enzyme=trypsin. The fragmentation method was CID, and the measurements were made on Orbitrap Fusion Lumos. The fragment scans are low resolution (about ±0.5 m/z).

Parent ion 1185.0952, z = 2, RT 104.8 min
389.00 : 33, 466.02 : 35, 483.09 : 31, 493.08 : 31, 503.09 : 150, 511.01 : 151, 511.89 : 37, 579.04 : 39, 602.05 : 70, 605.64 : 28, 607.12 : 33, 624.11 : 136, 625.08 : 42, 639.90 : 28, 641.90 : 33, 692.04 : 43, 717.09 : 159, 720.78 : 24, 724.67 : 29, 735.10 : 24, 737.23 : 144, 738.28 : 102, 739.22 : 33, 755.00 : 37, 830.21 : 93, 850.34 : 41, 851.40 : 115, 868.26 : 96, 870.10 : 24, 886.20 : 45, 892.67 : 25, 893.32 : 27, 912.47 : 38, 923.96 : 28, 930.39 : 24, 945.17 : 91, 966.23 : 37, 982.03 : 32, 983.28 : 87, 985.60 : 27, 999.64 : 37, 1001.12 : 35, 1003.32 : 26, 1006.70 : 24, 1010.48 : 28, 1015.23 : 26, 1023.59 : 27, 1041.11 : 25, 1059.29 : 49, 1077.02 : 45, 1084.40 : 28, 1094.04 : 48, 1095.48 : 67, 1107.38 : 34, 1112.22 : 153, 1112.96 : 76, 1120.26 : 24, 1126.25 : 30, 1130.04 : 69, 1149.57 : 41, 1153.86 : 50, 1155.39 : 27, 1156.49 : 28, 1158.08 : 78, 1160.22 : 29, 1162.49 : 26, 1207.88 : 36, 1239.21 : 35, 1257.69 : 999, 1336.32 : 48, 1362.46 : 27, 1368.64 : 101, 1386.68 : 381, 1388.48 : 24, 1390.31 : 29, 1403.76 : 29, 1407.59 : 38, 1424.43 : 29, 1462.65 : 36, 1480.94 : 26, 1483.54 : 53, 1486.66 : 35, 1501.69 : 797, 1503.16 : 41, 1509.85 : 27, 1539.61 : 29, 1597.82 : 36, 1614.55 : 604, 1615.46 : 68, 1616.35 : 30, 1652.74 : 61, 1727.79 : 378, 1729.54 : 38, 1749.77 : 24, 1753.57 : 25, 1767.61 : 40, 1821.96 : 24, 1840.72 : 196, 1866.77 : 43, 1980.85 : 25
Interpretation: EEGNVLLLDEPTNDIDVNTLR (confidence 99%)
Monoisotopic mass: 2368.1758 Da
Bond coverage: 13 of 20
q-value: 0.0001
Peak assignments: 389.00 y3 +TLR; 503.09 y4 +N; 602.05 y5 +V; 717.09 y6 +D; 830.21 y7 +I; 945.17 y8 +D; 1059.29 y9 +N; 1257.69 y11 +PT; 1386.68 y12 +E; 1501.69 y13 +D; 1614.55 y14 +L; 1727.79 y15 +L; 1840.72 y16 +L; 868.26 b8; 983.28 b9 +D; 1112.22 b10 +E; 1424.43 b13 +PTN; 1539.61 b14 +D; 1652.74 b15 +I; 1767.61 b16 +D; 1866.77 b17 +V; 1980.85 b18 +N; 1368.64 y12-H2O; 1483.54 y13-H2O; 511.01 b5-H2O; 624.11 b6-H2O; 737.23 b7-H2O; 850.34 b8-H2O; 851.40 b8-NH3; 966.23 b9-NH3; 1407.59 b13-NH3; 1615.46 y14 isotope